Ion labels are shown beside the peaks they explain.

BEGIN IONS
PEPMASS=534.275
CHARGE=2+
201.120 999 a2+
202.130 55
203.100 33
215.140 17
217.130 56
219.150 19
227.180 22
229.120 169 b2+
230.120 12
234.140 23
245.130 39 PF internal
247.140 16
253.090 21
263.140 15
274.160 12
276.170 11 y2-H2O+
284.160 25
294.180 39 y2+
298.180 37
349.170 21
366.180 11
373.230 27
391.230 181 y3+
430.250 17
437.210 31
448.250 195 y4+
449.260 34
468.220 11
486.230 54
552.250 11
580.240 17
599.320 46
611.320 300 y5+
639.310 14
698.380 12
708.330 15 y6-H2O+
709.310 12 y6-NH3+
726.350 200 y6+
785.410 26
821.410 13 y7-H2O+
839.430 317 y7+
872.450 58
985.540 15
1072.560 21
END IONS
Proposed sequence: DILDYGPFK [very strong]
Molecular formula: C51H74N10O15
Calculated monoisotopic mass: 1066.5335 Da
Matched intensity: 76%
Bonds covered: 6 of 8
Taxon: Rattus norvegicus
Measured neutral mass: 1066.535 Da
Peptide ends: one end was not made by the enzyme
Order not shown by the fragments: D1-I2, F8-K9

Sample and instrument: Taxon: Rattus norvegicus. Primary rat hepatocyte proteins digested and analysed by LC-MS/MS on a Q Exactive HF-X to identify 3-OH-NBP-modified Cys, Lys and Ser sites. The digesting enzyme was trypsin. Instrument | Q Exactive HF-X.